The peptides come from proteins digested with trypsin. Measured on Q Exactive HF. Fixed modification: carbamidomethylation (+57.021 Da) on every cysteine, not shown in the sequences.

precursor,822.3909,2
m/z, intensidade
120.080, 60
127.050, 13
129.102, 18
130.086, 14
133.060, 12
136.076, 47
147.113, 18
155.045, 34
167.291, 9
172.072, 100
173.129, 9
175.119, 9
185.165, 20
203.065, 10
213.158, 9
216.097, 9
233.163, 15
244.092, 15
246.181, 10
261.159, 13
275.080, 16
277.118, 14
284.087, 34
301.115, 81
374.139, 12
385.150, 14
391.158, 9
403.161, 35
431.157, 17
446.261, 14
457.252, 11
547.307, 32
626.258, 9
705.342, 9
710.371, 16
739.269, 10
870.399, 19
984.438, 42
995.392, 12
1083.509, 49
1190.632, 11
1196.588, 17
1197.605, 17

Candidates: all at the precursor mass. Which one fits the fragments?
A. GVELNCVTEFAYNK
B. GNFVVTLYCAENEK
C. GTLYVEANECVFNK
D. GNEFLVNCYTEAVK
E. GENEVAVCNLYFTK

Answer: D
Matches among the b and y ions: 2 for A, 2 for B, 2 for C, 11 for D and 2 for E.

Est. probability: 99%
Identified fragments: {"Imm-F": 120.080, "y1-H2O": 129.102, "y1-NH3": 130.086, "Imm-Y": 136.076, "y1": 147.113, "b2-NH3": 155.045, "b2": 172.072, "internal-LV-CO": 185.165, "internal-LV": 213.158, "internal-NE-CO": 216.097, "internal-FL-CO": 233.163, "internal-NE": 244.092, "y2": 246.181, "internal-FL": 261.159, "internal-NC": 275.080, "internal-EF": 277.118, "b3-NH3": 284.087, "b3": 301.115, "internal-NEF": 391.158, "b4-NH3": 431.157, "y4": 446.261, "y5": 547.307, "y6": 710.371, "y7": 870.399, "y8": 984.438, "y9": 1083.509, "y10": 1196.588}